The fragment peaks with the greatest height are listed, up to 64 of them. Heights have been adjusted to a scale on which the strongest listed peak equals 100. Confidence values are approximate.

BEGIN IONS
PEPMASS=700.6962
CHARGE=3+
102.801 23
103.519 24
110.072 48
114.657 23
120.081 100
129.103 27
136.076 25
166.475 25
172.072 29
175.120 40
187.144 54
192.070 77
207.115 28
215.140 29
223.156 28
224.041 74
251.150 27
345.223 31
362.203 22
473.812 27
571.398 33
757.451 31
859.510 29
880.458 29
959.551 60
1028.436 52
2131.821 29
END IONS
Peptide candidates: {"HITFDNDQGITTADLLIGR": "fairly confident, 90%"}
Chemical formula: C91H146N26O31
Mass error: +1.0 ppm
Backbone bonds with an ion: 7 of 18
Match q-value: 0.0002
From protein: Uncharacterized protein YwrF (ywrF, O05220)
Residues: 140-158
Protein's organism: Bacillus subtilis
Neutral mass: 2099.067 Da
Stretches of unproven order: H1-I2, T3-G9, A13-D14, I17-G18
Assigned peaks:
110.072 Imm-H
120.081 Imm-F
175.120 y1
187.144 int(IT-CO)
215.140 int(IT)
223.156 a2
251.150 b2
345.223 y3
571.398 y5
757.451 y7
959.551 y9
1028.436 b9

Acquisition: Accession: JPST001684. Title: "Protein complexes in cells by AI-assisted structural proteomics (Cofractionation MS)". Sampled organism(s): Bacillus subtilis subsp. subtilis str. 168. Recorded for this sample: strain: 168. The digest was prepared with trypsin. The experiment used Q Exactive as its mass spectrometer.